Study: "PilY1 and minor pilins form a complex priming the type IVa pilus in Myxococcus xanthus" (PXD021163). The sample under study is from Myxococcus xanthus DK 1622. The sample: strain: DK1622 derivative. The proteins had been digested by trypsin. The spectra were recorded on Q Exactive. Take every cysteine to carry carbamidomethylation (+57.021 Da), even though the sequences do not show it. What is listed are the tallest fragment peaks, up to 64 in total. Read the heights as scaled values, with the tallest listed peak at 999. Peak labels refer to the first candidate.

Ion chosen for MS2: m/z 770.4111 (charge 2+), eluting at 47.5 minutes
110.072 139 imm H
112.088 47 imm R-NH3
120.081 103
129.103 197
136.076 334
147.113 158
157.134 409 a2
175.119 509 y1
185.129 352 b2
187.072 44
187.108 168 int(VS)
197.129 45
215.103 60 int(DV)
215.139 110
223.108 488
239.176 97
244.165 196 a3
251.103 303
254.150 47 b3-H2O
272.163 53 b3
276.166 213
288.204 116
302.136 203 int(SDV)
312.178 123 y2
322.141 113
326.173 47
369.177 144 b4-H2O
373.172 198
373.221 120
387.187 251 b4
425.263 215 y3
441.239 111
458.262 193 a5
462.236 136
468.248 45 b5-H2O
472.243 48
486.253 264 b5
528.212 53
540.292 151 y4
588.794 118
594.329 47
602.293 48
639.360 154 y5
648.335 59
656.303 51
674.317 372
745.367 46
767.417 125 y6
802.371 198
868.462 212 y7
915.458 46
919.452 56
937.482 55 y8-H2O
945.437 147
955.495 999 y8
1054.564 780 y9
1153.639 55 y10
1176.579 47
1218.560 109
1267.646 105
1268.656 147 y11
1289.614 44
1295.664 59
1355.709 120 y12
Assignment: ALSDVVSTQVDIHR - high, 99%
Modified residues: none
Molecular formula: C65H110N20O23
Calculated monoisotopic mass: 1538.8053 Da
Precursor error: +1.5 ppm
Explained intensity: 58%
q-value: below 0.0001
Species: Myxococcus xanthus